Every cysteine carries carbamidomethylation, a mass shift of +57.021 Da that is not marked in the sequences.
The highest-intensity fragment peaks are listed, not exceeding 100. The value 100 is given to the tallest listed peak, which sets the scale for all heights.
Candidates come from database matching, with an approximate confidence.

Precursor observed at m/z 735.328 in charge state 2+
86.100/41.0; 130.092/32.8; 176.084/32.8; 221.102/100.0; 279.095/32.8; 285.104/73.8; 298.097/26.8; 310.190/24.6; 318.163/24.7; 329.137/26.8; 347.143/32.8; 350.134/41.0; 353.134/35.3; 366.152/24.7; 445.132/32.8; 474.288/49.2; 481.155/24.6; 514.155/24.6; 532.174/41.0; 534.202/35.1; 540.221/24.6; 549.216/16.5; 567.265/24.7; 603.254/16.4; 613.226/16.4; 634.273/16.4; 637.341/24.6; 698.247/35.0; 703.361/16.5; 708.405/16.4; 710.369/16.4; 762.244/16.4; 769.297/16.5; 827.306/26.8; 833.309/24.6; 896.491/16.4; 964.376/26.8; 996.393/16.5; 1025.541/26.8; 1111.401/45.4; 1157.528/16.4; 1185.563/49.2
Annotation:
474.288,y4
708.405,y6
1025.541,y9
1185.563,y10
285.104,b2
445.132,b3
532.174,b4
833.309,b7
996.393,b8
1111.401,b9
514.155,b4-18
613.226,b5-18
347.143,internal CSV
350.134,internal AYD
366.152,internal MAY
Best candidate: M(ox)HCSVMAYDVIK
Conf.: high, 99%
Modifications: oxidation on M1
Chemical formula: C62H100N16O19S3
Theoretical neutral mass: 1468.6513 Da
Matched intensity: 41%
Precursor neutral mass: 1468.641 Da
Residues the ladder does not order: M1-H2, V5-M6, V10-K12

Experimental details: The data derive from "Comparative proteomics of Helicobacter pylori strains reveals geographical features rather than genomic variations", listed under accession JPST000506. The sample: organism: Helicobacter pylori. The protease used was trypsin.